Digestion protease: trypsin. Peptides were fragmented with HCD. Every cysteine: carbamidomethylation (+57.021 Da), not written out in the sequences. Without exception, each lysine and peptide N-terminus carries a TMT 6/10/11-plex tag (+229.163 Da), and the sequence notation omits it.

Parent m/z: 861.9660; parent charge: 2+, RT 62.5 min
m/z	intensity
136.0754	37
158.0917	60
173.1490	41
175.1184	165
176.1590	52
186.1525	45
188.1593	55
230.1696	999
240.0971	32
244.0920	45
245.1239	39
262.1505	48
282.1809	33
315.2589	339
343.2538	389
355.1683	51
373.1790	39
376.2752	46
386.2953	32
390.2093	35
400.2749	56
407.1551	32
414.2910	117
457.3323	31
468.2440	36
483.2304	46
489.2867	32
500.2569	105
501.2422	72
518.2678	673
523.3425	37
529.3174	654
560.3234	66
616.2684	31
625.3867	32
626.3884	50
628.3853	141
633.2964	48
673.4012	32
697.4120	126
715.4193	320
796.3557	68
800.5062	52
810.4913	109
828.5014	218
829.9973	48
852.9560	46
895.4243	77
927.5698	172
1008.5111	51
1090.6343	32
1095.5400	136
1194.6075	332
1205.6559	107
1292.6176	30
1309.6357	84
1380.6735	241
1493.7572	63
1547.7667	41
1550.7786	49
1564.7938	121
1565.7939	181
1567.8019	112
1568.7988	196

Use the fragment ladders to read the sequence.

The neutral mass calculated from the precursor m/z 861.9660 and charge 2+ is 1721.917 Da.

Take water plus a proton (19.018) as the start and read the y series from the C-terminus:
y1 175.1184: +156.1006 = R
y2 262.1505: +87.0321 = S
y3 390.2093: +128.0588 = Q
y4 518.2678: +128.0585 = Q
y5 633.2964: +115.0286 = D
y6 796.3557: +163.0593 = Y
y7 895.4243: +99.0686 = V
y8 1008.5111: +113.0868 = L/I
y9 1095.5400: +87.0289 = S
y10 1194.6075: +99.0675 = V
y11 1309.6357: +115.0282 = D
y12 1380.6735: +71.0378 = A
From: last y ion; to: whole peptide (MH+); difference: 342.25 = L/I with the terminal +229.16

b series, read from the N-terminus, beginning at a proton (1.007):
b1 343.2538: +342.2465 = L/I with the terminal +229.16
b2 414.2910: +71.0372 = A
b3 529.3174: +115.0264 = D
b4 628.3853: +99.0679 = V
b5 715.4193: +87.0340 = S
b6 828.5014: +113.0821 = L/I
b7 927.5698: +99.0684 = V
b8 1090.6343: +163.0645 = Y
b9 1205.6559: +115.0216 = D

Peptide matched to the spectrum: IADVSIVYDQQSR, computed mass 1721.915 Da. Note that the steps do not separate L from I.

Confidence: 99%
Assigned peaks: 175.12 -> y1, 262.15 -> y2, 390.21 -> y3, 518.27 -> y4, 633.30 -> y5, 796.36 -> y6, 895.42 -> y7, 1008.51 -> y8, 1095.54 -> y9, 1194.61 -> y10, 1309.64 -> y11, 1380.67 -> y12, 343.25 -> b1, 414.29 -> b2, 529.32 -> b3, 628.39 -> b4, 715.42 -> b5, 828.50 -> b6, 927.57 -> b7, 1090.63 -> b8, 1205.66 -> b9, 158.09 -> y1-NH3, 245.12 -> y2-NH3, 373.18 -> y3-NH3, 500.26 -> y4-H2O, 501.24 -> y4-NH3, 616.27 -> y5-NH3, 1292.62 -> y11-NH3, 697.41 -> b5-H2O, 810.49 -> b6-H2O, 315.26 -> a1, 386.30 -> a2, 800.51 -> a6, 852.96 -> prec-H2O^2+, 244.09 -> int. DQ, 407.16 -> int. YDQ, 136.08 -> imm Y, 230.17 -> whole tag